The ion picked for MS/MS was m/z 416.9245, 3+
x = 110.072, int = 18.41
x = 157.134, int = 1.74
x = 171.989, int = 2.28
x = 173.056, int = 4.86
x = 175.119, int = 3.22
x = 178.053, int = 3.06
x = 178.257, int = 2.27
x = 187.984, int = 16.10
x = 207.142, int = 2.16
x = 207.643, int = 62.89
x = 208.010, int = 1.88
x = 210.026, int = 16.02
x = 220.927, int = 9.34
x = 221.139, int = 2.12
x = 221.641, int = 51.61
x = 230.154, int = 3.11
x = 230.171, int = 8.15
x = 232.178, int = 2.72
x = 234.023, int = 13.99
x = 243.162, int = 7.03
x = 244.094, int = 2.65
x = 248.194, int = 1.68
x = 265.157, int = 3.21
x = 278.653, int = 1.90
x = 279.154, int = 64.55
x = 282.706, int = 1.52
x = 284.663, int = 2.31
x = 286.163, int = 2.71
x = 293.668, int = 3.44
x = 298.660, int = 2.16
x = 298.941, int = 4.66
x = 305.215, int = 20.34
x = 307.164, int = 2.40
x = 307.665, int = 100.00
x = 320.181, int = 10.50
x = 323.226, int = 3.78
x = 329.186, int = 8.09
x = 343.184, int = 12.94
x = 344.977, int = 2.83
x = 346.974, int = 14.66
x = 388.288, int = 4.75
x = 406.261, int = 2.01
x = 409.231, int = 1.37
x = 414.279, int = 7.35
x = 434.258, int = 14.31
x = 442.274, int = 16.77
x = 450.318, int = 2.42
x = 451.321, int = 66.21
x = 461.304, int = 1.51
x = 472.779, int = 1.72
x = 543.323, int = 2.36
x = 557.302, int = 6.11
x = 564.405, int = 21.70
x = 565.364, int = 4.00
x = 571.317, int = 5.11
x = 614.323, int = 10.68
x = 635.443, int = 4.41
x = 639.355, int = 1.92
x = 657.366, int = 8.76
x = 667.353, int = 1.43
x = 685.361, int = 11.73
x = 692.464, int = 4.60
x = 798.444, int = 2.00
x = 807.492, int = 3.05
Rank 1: QILSDQLK(tmtpro) (0.80)
What each peak is:
x = 110.072, int = 18.41, id = unknown
x = 157.134, int = 1.74, id = unknown
x = 171.989, int = 2.28, id = unknown
x = 173.056, int = 4.86, id = unknown
x = 175.119, int = 3.22, id = unknown
x = 178.053, int = 3.06, id = unknown
x = 178.257, int = 2.27, id = unknown
x = 187.984, int = 16.10, id = unknown
x = 207.142, int = 2.16, id = unknown
x = 207.643, int = 62.89, id = unknown
x = 208.010, int = 1.88, id = unknown
x = 210.026, int = 16.02, id = unknown
x = 220.927, int = 9.34, id = unknown
x = 221.139, int = 2.12, id = unknown
x = 221.641, int = 51.61, id = unknown
x = 230.154, int = 3.11, id = unknown
x = 230.171, int = 8.15, id = unknown
x = 232.178, int = 2.72, id = unknown
x = 234.023, int = 13.99, id = unknown
x = 243.162, int = 7.03, id = unknown
x = 244.094, int = 2.65, id = unknown
x = 248.194, int = 1.68, id = unknown
x = 265.157, int = 3.21, id = unknown
x = 278.653, int = 1.90, id = unknown
x = 279.154, int = 64.55, id = unknown
x = 282.706, int = 1.52, id = y2^2
x = 284.663, int = 2.31, id = unknown
x = 286.163, int = 2.71, id = unknown
x = 293.668, int = 3.44, id = unknown
x = 298.660, int = 2.16, id = unknown
x = 298.941, int = 4.66, id = unknown
x = 305.215, int = 20.34, id = whole tag
x = 307.164, int = 2.40, id = unknown
x = 307.665, int = 100.00, id = unknown
x = 320.181, int = 10.50, id = unknown
x = 323.226, int = 3.78, id = unknown
x = 329.186, int = 8.09, id = unknown
x = 343.184, int = 12.94, id = unknown
x = 344.977, int = 2.83, id = unknown
x = 346.974, int = 14.66, id = unknown
x = 388.288, int = 4.75, id = unknown
x = 406.261, int = 2.01, id = unknown
x = 409.231, int = 1.37, id = unknown
x = 414.279, int = 7.35, id = unknown
x = 434.258, int = 14.31, id = unknown
x = 442.274, int = 16.77, id = b4
x = 450.318, int = 2.42, id = unknown
x = 451.321, int = 66.21, id = y1
x = 461.304, int = 1.51, id = unknown
x = 472.779, int = 1.72, id = unknown
x = 543.323, int = 2.36, id = unknown
x = 557.302, int = 6.11, id = b5
x = 564.405, int = 21.70, id = y2
x = 565.364, int = 4.00, id = unknown
x = 571.317, int = 5.11, id = unknown
x = 614.323, int = 10.68, id = unknown
x = 635.443, int = 4.41, id = unknown
x = 639.355, int = 1.92, id = unknown
x = 657.366, int = 8.76, id = unknown
x = 667.353, int = 1.43, id = b6-H2O
x = 685.361, int = 11.73, id = b6
x = 692.464, int = 4.60, id = y3
x = 798.444, int = 2.00, id = b7
x = 807.492, int = 3.05, id = y4

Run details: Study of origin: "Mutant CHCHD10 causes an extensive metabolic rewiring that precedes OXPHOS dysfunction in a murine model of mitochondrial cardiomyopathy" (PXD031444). Sampled organism(s): Mus musculus. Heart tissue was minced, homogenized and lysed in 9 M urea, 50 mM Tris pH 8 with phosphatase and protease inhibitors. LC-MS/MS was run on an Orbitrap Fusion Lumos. The sample: material: heart. The digesting enzyme was trypsin. The fragmentation method was HCD, and the measurements were made on Orbitrap Fusion Lumos.